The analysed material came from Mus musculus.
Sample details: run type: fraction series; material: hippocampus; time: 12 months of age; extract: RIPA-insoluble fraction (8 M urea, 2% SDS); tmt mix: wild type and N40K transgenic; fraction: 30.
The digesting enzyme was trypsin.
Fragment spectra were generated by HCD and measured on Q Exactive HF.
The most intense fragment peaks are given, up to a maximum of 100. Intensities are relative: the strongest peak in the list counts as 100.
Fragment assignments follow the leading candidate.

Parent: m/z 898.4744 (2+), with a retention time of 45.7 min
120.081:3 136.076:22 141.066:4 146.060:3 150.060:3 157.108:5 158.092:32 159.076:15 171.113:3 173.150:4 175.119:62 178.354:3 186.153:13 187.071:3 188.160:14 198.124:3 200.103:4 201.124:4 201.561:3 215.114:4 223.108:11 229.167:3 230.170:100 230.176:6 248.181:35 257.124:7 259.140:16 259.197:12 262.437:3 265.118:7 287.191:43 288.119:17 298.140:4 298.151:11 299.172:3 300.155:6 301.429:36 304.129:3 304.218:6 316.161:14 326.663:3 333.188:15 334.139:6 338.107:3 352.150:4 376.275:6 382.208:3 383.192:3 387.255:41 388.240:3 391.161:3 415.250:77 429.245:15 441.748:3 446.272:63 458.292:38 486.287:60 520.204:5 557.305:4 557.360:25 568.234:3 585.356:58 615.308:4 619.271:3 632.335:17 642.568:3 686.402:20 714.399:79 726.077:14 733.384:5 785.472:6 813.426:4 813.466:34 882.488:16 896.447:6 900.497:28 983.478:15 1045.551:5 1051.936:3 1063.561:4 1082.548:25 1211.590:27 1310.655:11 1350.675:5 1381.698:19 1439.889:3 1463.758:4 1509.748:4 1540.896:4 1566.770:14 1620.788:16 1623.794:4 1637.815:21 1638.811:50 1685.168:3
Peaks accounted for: 175.119 = y(1), 333.188 = y(3), 446.272 = y(4), 632.335 = y(6), 733.384 = y(7), 896.447 = y(8), 983.478 = y(9), 1082.548 = y(10), 1211.590 = y(11), 1310.655 = y(12), 1381.698 = y(13), 1509.748 = y(14), 287.191 = b(1), 415.250 = b(2), 486.287 = b(3), 585.356 = b(4), 714.399 = b(5), 813.466 = b(6), 900.497 = b(7), 1063.561 = b(8), 1350.675 = b(11), 1463.758 = b(12), 157.108 = y(1)-H2O, 158.092 = y(1)-NH3, 259.140 = y(2)-NH3, 316.161 = y(3)-NH3, 429.245 = y(4)-NH3, 557.305 = y(5)-H2O, 615.308 = y(6)-NH3, 882.488 = b(7)-H2O, 1045.551 = b(8)-H2O, 259.197 = a(1), 387.255 = a(2), 458.292 = a(3), 557.360 = a(4), 686.402 = a(5), 785.472 = a(6), 141.066 = internal TG-H2O, 159.076 = internal TG, 171.113 = internal AV, 187.071 = internal GE, 200.103 = internal QA, 265.118 = internal YT, 288.119 = internal TGE, 299.172 = internal QAV, 300.155 = internal AVE, 334.139 = internal SYT-H2O, 352.150 = internal SYT, 136.076 = Imm-Y, 230.170 = cleaved tag
Likeliest peptide: (+229.16)-GQAVEVSYTGELGTR
How sure: 0.99
Share of listed intensity explained: 75%
Backbone bonds with an ion: 12 of 14
Species: Mus musculus
Order taken from the database: G10-E11, G13-T14